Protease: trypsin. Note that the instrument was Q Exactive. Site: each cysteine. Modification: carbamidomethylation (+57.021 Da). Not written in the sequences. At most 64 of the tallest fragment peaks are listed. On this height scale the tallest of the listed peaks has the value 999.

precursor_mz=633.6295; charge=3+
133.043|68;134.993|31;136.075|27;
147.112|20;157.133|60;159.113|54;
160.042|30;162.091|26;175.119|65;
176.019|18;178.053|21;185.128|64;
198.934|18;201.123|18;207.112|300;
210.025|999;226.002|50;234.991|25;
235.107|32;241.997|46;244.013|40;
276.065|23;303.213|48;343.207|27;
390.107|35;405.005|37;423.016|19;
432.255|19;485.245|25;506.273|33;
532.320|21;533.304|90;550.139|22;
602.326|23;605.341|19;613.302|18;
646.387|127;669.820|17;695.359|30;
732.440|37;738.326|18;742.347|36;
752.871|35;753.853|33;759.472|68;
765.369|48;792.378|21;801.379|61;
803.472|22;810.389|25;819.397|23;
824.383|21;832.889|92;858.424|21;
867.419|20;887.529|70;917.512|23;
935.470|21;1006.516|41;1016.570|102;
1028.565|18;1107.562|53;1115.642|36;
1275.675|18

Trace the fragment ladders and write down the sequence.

Taking the precursor at m/z 633.6295 with its charge of 3+, we get a neutral mass of 1897.867 Da.

y series, reading in from the C-terminus, initial value water plus a proton (19.018):
y1 175.119: +156.101 = R
y2 303.213: +128.094 = K
y3 432.255: +129.042 = E
y4 533.304: +101.049 = T
y5 646.387: +113.083 = L/I
y6 759.472: +113.085 = L/I
y7 887.529: +128.057 = Q
y8 1016.570: +129.041 = E
y9 1115.642: +99.072 = V
y10 1275.675: +160.033 = C(+57.02)
MH+ minus the last y ion: 623.20 = an open gap

So far the sequence reads {623.20}CVEQLLTEKR, with masses in place of the unread parts. L = Leu or Ile.

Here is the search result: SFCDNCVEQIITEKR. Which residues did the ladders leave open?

SFC[Carbamidomethyl]DN weighs 623.201, for the gap of 623.20.
Whole peptide: calculated 1897.866 Da, measured 1897.867.

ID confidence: high
Annotation:
133.043	imm(C(cam))
175.119	y1
207.112	a2
235.107	b2
303.213	y2
390.107	internal-CDN
432.255	y3
533.304	y4
550.139	internal-CDNC
646.387	y5
695.359	y11++
752.871	y12++
759.472	y6
824.383	y13-NH3++
832.889	y13++
887.529	y7
1016.570	y8
1115.642	y9
1275.675	y10